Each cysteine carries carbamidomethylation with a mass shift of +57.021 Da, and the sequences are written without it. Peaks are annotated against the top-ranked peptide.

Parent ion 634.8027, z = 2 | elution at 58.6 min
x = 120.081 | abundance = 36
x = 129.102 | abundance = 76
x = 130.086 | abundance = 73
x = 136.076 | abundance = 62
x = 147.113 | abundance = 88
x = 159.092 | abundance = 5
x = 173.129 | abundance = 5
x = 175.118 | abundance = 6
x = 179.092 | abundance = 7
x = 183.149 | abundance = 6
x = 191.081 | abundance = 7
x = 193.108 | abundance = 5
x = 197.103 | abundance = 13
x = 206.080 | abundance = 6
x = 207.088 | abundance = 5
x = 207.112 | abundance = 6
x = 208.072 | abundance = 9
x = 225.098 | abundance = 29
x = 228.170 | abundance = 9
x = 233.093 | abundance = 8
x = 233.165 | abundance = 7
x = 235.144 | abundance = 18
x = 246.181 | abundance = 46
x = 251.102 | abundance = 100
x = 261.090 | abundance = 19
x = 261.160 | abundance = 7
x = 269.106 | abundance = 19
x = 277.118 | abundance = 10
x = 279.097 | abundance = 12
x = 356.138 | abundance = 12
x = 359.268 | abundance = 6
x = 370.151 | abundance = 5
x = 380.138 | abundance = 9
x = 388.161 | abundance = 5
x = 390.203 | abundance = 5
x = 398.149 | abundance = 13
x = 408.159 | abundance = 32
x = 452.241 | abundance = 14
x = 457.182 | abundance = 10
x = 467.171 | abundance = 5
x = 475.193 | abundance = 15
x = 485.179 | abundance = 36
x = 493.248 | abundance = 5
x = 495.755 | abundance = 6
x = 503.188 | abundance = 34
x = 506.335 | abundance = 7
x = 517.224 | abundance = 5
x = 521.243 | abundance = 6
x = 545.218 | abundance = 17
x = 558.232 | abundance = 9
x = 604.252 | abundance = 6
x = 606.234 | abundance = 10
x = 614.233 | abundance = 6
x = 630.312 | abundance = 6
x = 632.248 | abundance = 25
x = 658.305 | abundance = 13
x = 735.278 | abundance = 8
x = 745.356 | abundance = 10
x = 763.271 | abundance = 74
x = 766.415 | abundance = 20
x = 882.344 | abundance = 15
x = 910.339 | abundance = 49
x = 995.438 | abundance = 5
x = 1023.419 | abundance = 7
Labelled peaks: a2 = 251.102, y1 = 147.113, y1-H2O = 129.102, b6 = 763.271, y1-NH3 = 130.086, imm(Y) = 136.076, b7 = 910.339, y2 = 246.181, b4-H2O = 485.179, imm(F) = 120.081, b4 = 503.188, int. MEF = 408.159, int. SH = 225.098, y6 = 766.415, int. ME = 261.090, int. HM = 269.106, int. HMEF = 545.218, a7 = 882.344, a4 = 475.193, y7++ = 452.241, int. HME = 398.149, int. SH-CO = 197.103, int. SHM = 356.138, b2 = 279.097, int. EF = 277.118, y2-H2O = 228.170, int. HME-H2O = 380.138, int. ME-CO = 233.093, a6 = 735.278, int. FI-CO = 233.165, y4 = 506.335, int. FI = 261.160, b8 = 1023.419, y8++ = 495.755, int. MEFI = 521.243, y3 = 359.268, int. EFI = 390.203, int. SH-H2O = 207.088, int. YSH = 388.161, int. YSH-H2O = 370.151
Proposed peptide: DYSHMEFIVK - 99%
Chemical formula: C58H85N13O17S
Theoretical neutral mass: 1267.5907 Da
Precursor mass error: +0.1 ppm
Bond coverage: 7 of 9
Protein match: Outer membrane hemin-binding protein A (TDE_2056, Q73L10)
Measured neutral mass: 1267.591 Da
Order taken from the database: D1-Y2, M5-E6

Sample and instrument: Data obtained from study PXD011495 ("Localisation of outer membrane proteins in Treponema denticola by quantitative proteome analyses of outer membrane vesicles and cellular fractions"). The sample is from Treponema denticola ATCC 35405. Sample details: strain: ATCC 35405. The protease here was trypsin. These spectra were measured on Q Exactive.